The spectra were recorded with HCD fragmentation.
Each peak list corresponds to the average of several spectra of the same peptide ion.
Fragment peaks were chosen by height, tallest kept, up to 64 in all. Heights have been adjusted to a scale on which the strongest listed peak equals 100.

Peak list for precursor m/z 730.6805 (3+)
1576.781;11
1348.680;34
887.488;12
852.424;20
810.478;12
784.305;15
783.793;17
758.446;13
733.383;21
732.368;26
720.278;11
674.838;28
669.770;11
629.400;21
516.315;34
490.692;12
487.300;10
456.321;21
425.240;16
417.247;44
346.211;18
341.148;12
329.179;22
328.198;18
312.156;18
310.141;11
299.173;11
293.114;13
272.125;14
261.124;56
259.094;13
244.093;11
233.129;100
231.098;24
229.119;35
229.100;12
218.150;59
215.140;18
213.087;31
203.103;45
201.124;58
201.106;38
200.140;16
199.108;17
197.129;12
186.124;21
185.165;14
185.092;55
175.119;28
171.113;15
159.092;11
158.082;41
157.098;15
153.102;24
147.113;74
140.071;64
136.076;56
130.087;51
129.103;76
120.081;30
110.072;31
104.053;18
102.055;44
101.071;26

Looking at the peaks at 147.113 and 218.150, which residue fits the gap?
Measured gap 71.037 versus residue mass 71.037: a match to alanine (A).

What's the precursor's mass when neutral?
Applying (m/z − 1.00728) × 3 yields 2189.020 Da.

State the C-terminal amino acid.
The residue is lysine (K).

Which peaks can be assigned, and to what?
129.103	y1-H2O
147.113	y1
218.150	y2
201.124	y2-NH3
136.076	Y immonium
130.087	y1-NH3
203.103	a2
417.247	y4
102.055	a1
516.315	y5
213.087	b2-H2O
101.071	Q immonium
231.098	b2
329.179	y3-NH3
629.400	y6
328.198	y3-H2O
346.211	y3
104.053	M immonium
200.140	y2-H2O
758.446	y7
887.488	y8
341.148	internal PEN
299.173	internal VAQ
310.141	b3-H2O

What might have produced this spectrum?
ETPYEPM[+15.9949]PENVEEIVAQAK
Certainty: 99%

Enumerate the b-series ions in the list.
b2.

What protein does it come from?
Peptide transporter CstA (cstA, P15078), residues 680 to 698.

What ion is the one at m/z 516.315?
What appears at m/z 516.315 is y5, namely the last 5 residues (VAQAK), charge 1+.

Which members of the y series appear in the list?
y1, y2, y3, y4, y5, y6, y7 and y8.